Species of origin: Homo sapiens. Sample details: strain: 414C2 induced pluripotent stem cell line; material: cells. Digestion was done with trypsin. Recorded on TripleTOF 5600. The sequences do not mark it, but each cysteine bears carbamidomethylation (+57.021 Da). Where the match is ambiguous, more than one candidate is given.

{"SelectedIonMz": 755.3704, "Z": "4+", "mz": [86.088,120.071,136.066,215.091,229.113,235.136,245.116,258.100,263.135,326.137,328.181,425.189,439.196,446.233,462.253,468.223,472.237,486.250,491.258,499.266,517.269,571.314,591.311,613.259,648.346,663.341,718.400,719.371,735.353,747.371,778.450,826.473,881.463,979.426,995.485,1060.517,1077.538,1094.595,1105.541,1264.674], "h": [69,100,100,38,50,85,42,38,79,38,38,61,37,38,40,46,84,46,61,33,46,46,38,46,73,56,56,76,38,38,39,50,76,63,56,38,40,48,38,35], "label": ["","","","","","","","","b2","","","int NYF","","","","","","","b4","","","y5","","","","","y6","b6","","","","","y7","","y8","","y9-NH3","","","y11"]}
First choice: YVIDVEQPFSCTSLDAVVNYFVSHTK (confidence 90%)
Modified residues: only the fixed ones | Chemical formula: C137H204N32O43S | Theoretical neutral mass: 3017.4481 Da | Error: +1.5 ppm | Matched intensity: 28% | Backbone bonds with an ion: 8 of 25 | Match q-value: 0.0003 | Species: Homo sapiens | Observed mass: 3017.452 Da | Residues whose order the peaks leave open: Y1-V2, I3-D4, V5-E6, Q7-D15, A16-V18, V22-K26